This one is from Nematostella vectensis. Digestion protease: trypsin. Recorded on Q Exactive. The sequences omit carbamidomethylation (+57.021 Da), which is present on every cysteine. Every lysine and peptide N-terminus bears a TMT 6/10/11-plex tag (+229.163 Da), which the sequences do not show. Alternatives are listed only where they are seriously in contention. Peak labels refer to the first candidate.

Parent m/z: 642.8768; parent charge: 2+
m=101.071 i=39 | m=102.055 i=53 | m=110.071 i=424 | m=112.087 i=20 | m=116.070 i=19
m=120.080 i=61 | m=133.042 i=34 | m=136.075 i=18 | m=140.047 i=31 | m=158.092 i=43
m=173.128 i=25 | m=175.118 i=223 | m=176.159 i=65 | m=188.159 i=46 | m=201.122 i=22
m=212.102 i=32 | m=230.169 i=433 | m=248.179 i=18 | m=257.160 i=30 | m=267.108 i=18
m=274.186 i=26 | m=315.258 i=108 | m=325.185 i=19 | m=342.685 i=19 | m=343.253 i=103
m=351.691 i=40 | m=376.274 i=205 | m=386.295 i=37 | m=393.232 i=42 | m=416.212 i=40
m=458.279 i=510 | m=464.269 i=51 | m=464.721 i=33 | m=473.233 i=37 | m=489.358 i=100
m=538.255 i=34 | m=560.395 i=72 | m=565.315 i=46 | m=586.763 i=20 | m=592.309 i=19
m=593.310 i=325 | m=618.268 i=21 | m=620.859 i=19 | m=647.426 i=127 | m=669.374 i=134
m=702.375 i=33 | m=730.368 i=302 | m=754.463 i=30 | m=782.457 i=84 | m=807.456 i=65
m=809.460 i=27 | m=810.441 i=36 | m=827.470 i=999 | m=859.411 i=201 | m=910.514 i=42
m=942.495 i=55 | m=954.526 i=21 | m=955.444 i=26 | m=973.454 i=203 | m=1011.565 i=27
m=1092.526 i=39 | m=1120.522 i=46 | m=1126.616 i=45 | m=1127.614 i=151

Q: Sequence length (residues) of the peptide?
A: Residues: 10.

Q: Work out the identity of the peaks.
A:
m/z 101.071: imm. Q
m/z 112.087: imm. R-17
m/z 158.092: y(1)-17
m/z 175.118: y(1)
m/z 212.102: internal PGG
m/z 230.169: cleaved tag
m/z 257.160: y(2)-17
m/z 274.186: y(2)
m/z 315.258: a(1)
m/z 325.185: internal PGGI
m/z 343.253: b(1)
m/z 458.279: b(2)
m/z 669.374: b(5)
m/z 754.463: a(6)
m/z 782.457: b(6)
m/z 809.460: y(8)-18
m/z 810.441: y(8)-17
m/z 827.470: y(8)
m/z 910.514: b(7)
m/z 942.495: y(9)
m/z 1011.565: b(8)

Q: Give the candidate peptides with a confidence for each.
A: IDPGGIQTVR [almost certain]

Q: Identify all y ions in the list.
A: y1, y2, y8 and y9.

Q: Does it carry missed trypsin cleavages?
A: No missed cleavages.

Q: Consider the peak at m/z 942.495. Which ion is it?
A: m/z 942.495 is assigned as y(9), that is, the last 9 residues (DPGGIQTVR), charge 1+.